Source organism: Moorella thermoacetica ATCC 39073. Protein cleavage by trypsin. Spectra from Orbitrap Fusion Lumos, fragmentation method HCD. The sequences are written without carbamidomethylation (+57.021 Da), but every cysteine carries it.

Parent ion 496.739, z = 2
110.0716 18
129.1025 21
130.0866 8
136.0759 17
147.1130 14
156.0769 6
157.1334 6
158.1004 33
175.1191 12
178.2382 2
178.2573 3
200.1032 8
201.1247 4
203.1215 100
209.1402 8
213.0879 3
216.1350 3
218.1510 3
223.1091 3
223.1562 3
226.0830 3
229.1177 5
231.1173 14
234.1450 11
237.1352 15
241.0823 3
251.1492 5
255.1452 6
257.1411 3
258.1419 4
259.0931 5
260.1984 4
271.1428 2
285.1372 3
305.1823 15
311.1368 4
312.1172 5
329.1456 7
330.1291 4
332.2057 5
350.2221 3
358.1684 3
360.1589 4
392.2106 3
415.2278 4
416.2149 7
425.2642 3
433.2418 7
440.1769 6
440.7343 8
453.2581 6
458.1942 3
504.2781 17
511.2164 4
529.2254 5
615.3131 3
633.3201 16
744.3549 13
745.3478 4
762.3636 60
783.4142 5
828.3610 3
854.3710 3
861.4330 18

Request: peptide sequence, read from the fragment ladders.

The precursor at m/z 496.739, charge 2+, has a neutral mass of 991.463 Da.

y series from the C-terminal end, starting value H2O + H+ (19.018):
y1 147.1130: +128.0952 = K
y2 234.1450: +87.0320 = S
y3 305.1823: +71.0373 = A
y4 433.2418: +128.0595 = Q
y5 504.2781: +71.0363 = A
y6 633.3201: +129.0420 = E
y7 762.3636: +129.0435 = E
y8 861.4330: +99.0694 = V
From the end of the y ladder to the whole peptide (MH+): 131.04 = M

Series: b; read from: N-terminus; start: a proton (1.007):
b2 231.1173: +230.1100 = possibly E + T, or M + V (order not shown)
b3 360.1589: +129.0416 = E

With a calculated mass of 991.464 Da, MVEEAQASK is the matched peptide.

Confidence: 0.99
Interpreted peaks: 129.1025 (y1-H2O); 130.0866 (y1-NH3); 147.1130 (y1); 200.1032 (AQ internal); 201.1247 (VE-CO internal); 203.1215 (a2); 216.1350 (y2-H2O); 229.1177 (VE internal); 231.1173 (b2); 234.1450 (y2); 241.0823 (EE-H2O internal); 259.0931 (EE internal); 271.1428 (AQA internal); 305.1823 (y3); 311.1368 (EAQ-H2O internal); 312.1172 (EEA-H2O internal); 329.1456 (EAQ internal); 330.1291 (EEA internal); 360.1589 (b3); 415.2278 (y4-H2O); 416.2149 (y4-NH3); 433.2418 (y4); 504.2781 (y5); 615.3131 (y6-H2O); 633.3201 (y6); 744.3549 (y7-H2O); 762.3636 (y7); 828.3610 (b8-H2O); 861.4330 (y8)